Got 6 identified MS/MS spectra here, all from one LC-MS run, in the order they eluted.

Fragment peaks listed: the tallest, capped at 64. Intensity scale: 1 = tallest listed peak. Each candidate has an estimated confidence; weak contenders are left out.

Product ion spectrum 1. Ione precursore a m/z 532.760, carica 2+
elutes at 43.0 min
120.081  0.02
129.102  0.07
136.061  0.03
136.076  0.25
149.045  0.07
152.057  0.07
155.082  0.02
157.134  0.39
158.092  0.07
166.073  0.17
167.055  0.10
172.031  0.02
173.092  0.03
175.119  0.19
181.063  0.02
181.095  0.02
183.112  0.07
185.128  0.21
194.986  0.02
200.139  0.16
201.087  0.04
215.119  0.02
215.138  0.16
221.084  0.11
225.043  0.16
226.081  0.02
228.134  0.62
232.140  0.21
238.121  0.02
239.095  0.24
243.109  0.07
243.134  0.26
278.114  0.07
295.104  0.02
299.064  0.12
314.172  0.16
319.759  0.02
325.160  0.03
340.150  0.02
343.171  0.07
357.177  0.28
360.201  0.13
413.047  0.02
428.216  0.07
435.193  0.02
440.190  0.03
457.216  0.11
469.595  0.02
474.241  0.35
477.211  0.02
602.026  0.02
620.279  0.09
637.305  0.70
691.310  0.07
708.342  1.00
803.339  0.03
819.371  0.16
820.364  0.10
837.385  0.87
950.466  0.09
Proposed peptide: [Carbamyl]-AIEAYNQGR
Assignment confidence: high
Protein: Neutrophilic granule protein (Ngp, O08692)
What each peak is: 175.119: y1 | 232.140: y2 | 360.201: y3 | 474.241: y4 | 637.305: y5 | 708.342: y6 | 837.385: y7 | 950.466: y8 | 228.134: b2 | 357.177: b3 | 428.216: b4 | 158.092: y1-NH3 | 343.171: y3-NH3 | 457.216: y4-NH3 | 620.279: y5-NH3 | 691.310: y6-NH3 | 819.371: y7-H2O | 820.364: y7-NH3 | 200.139: a2 | 173.092: internal EA-CO | 201.087: internal EA | 215.138: internal IE-CO | 243.109: internal NQ | 243.134: internal IE | 278.114: internal YN | 314.172: internal IEA | 477.211: internal AYNQ | 136.076: imm. Y

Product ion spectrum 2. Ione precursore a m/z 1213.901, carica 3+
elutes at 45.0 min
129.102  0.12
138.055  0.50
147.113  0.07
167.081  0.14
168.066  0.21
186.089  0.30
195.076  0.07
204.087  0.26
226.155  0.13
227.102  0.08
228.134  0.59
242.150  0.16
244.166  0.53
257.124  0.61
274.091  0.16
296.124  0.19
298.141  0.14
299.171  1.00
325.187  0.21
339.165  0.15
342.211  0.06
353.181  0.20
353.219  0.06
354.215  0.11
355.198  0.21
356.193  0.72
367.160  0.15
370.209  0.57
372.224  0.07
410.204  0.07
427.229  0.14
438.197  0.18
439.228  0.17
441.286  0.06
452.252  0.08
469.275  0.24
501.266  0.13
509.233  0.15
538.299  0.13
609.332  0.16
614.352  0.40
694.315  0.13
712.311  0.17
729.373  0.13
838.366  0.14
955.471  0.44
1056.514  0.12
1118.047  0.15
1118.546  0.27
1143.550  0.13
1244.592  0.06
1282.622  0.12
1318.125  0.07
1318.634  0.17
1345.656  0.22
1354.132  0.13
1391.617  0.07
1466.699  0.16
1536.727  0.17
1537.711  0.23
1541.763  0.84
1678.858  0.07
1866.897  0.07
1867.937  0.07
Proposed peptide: INAAVAS[Phospho]PEAASNQPEAASTHPVTTSTPEDLEQPK picked at isotope +1
Assignment confidence: very high
Protein: Protein PML (Pml, Q60953)
What each peak is: 147.113: y1 | 244.166: y2 | 372.224: y3 | 501.266: y4 | 614.352: y5 | 729.373: y6 | 955.471: y8 | 1056.514: y9 | 1143.550: y10 | 1244.592: y11 | 1345.656: y12 | 1541.763: y14 | 1678.858: y15 | 1866.897: y17 | 1118.047: y21(2+) | 1282.622: y24(2+) | 1318.125: y25(2+) | 1466.699: y28(2+) | 228.134: b2 | 299.171: b3 | 370.209: b4 | 469.275: b5 | 129.102: y1-H2O | 226.155: y2-H2O | 354.215: y3-H2O | 355.198: y3-NH3 | 356.193: y6-H2O(2+) | 1536.727: y30-H3PO4(2+) | 353.181: b4-NH3 | 452.252: b5-NH3 | 609.332: b7-H3PO4 | 342.211: a4 | 186.089: internal NA | 227.102: internal PE | 242.150: internal AAV | 257.124: internal NAA | 298.141: internal PEA | 712.311: internal PEDLEQ | 1118.546: y21(2+) iso1 | 1318.634: y25(2+) iso1

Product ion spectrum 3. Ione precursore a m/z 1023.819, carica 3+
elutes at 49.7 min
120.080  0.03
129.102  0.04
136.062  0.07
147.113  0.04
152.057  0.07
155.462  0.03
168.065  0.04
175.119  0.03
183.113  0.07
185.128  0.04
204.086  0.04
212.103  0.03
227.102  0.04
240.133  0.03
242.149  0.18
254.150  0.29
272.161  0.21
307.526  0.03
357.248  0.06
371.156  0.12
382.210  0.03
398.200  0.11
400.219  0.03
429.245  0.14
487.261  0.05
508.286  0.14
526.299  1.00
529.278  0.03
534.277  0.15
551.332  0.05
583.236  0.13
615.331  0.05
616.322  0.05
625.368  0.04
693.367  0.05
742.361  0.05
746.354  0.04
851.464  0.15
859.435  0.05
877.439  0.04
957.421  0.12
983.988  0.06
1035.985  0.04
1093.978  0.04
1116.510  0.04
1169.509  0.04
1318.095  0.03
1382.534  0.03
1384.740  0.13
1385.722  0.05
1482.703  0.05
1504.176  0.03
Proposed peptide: ISALQFSQEPASDPDPGPRGS[Phospho]PEVPPGGAK picked at isotope +1
Assignment confidence: high
Protein: Ras-related protein Rab-44 (Rab44, Q8CB87)
What each peak is: 147.113: y1 | 429.245: y5 | 526.299: y6 | 625.368: y7 | 851.464: y9 | 1482.703: y15 | 272.161: b3 | 129.102: y1-H2O | 1384.740: y15-H3PO4 | 983.988: y21-H3PO4(2+) | 183.113: b2-H2O | 254.150: b3-H2O | 185.128: internal AL | 212.103: internal PGG | 227.102: internal EP | 242.149: internal LQ | 371.156: internal PASD | 400.219: internal SALQ | 583.236: internal PASDPD | 120.080: imm. F

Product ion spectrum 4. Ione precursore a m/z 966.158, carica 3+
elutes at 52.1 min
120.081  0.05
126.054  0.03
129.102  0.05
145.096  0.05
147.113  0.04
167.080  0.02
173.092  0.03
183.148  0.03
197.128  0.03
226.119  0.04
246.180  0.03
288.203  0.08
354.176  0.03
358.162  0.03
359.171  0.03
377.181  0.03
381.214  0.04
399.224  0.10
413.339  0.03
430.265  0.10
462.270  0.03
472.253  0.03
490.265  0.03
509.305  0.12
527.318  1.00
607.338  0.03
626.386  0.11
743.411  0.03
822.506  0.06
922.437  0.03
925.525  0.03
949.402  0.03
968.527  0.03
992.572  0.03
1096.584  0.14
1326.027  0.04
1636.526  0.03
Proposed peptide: TAFGLPRPQQPQQEEVTS[Phospho]PVVPPSVK
Assignment confidence: high
Alternative assignments: TAFGLPRPQQPQQEEVT[Phospho]SPVVPPSVK [very low]
Protein: Nuclear receptor-binding protein (Nrbp1, Q99J45)
What each peak is under the best match: 147.113: y1 | 246.180: y2 | 430.265: y4 | 527.318: y5 | 626.386: y6 | 822.506: y8 | 173.092: b2 | 377.181: b4 | 490.265: b5 | 743.411: b7 | 968.527: b9 | 1096.584: b10 | 129.102: y1-H2O | 509.305: y5-H2O | 992.572: y10-H3PO4 | 359.171: b4-H2O | 472.253: b5-H2O | 145.096: a2 | 462.270: a5 | 197.128: internal PV | 226.119: internal PQ | 354.176: internal PQQ | 358.162: internal EEV | 381.214: internal VPPS | 120.081: imm. F

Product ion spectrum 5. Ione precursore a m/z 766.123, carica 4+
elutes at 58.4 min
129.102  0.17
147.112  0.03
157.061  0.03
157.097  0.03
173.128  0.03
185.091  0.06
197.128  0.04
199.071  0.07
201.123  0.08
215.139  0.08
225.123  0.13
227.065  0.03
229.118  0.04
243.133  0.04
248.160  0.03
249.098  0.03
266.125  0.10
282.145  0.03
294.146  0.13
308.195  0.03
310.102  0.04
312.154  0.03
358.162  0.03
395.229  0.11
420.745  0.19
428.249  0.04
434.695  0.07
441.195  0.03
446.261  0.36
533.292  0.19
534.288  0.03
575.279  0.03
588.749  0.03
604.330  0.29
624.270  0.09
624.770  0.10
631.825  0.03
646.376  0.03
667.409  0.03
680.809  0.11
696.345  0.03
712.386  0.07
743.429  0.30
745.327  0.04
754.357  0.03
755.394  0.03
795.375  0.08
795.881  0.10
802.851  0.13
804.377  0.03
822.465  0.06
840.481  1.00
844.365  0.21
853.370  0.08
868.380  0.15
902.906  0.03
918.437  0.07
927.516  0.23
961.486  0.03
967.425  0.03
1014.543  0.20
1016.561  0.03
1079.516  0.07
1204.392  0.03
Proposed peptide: HQVRT[Phospho]PS[Phospho]PLALEDTVELSSPPLSPTTK picked at isotope +1
Assignment confidence: very high
Protein: Lymphocyte-specific protein 1 (Lsp1, P19973)
What each peak is: 147.112: y1 | 248.160: y2 | 446.261: y4 | 533.292: y5 | 646.376: y6 | 743.429: y7 | 840.481: y8 | 420.745: y8(2+) | 927.516: y9 | 1014.543: y10 | 266.125: b2 | 588.749: b9(2+) | 624.270: b10(2+) | 680.809: b11(2+) | 745.327: b12(2+) | 802.851: b13(2+) | 853.370: b14(2+) | 902.906: b15(2+) | 967.425: b16(2+) | 129.102: y1-H2O | 428.249: y4-H2O | 822.465: y8-H2O | 249.098: b2-NH3 | 604.330: b5-H3PO4 | 868.380: b7-H3PO4 | 434.695: b7-H3PO4(2+) | 575.279: b10-H3PO4(2+) | 631.825: b11-H3PO4(2+) | 696.345: b12-H3PO4(2+) | 804.377: b14-H3PO4(2+) | 844.365: b14-H2O(2+) | 918.437: b16-H3PO4(2+) | 157.097: internal SP-CO | 173.128: internal TV-CO | 185.091: internal SP | 201.123: internal TV | 215.139: internal LE-CO | 225.123: internal LE-H2O | 229.118: internal VE | 243.133: internal LE | 282.145: internal SPP | 308.195: internal PPL | 358.162: internal LED | 395.229: internal SPPL | 624.770: b10(2+) iso1

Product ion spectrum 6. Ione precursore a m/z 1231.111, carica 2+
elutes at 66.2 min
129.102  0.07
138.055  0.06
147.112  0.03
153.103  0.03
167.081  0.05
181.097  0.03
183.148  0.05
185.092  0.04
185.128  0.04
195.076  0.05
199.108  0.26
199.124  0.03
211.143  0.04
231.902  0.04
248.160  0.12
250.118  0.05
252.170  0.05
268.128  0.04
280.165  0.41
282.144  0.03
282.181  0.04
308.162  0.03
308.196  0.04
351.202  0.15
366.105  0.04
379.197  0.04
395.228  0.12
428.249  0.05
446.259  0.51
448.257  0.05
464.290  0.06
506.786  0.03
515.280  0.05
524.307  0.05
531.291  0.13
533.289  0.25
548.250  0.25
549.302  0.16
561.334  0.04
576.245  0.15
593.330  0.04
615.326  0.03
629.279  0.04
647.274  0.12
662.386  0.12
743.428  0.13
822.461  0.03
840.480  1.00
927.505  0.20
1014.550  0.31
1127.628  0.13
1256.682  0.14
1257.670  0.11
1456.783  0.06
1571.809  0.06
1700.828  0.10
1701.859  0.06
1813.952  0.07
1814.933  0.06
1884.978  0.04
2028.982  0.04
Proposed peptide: TPS[Phospho]PLALEDTVELSSPPLSPTTK picked at isotope +1
Assignment confidence: very high
Protein: Lymphocyte-specific protein 1 (Lsp1, P19973)
What each peak is: 147.112: y1 | 248.160: y2 | 446.259: y4 | 533.289: y5 | 743.428: y7 | 840.480: y8 | 927.505: y9 | 1014.550: y10 | 1127.628: y11 | 1256.682: y12 | 1456.783: y14 | 1571.809: y15 | 1813.952: y17 | 1884.978: y18 | 199.108: b2 | 366.105: b3 | 576.245: b5 | 647.274: b6 | 129.102: y1-H2O | 428.249: y4-H2O | 515.280: y5-H2O | 822.461: y8-H2O | 181.097: b2-H2O | 268.128: b3-H3PO4 | 549.302: b6-H3PO4 | 662.386: b7-H3PO4 | 548.250: a5 | 167.081: internal SP-H2O | 183.148: internal PL-CO | 185.092: internal SP | 185.128: internal LA | 211.143: internal PL | 282.144: internal SPP | 282.181: internal PLA | 308.196: internal PPL | 395.228: internal SPPL | 524.307: internal PLALE | 593.330: internal PPLSPT

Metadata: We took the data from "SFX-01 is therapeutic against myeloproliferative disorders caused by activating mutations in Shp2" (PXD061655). The sample is from Mus musculus. The study tests whether the sulforaphane complex SFX-01 inhibits hyperactive Shp2 in a Ptpn11 D61G mouse model of Noonan syndrome. For phosphoproteomics, CD11b+ myeloid bone marrow cells from wild-type or Ptpn11 D61G heterozygous mice were treated with PBS or 10 µM SFX-01 for 2 h, and their phosphopeptides were profiled. CD11b+ bone marrow cells lysed in 8 M urea with phosphatase inhibitors; 110 µg protein trypsin-digested; desalting and TiO2 phosphopeptide enrichment on AssayMAP Bravo; nanoLC (60 min gradient) on Q Exactive Plus, data-dependent top15. The proteins were cleaved with trypsin.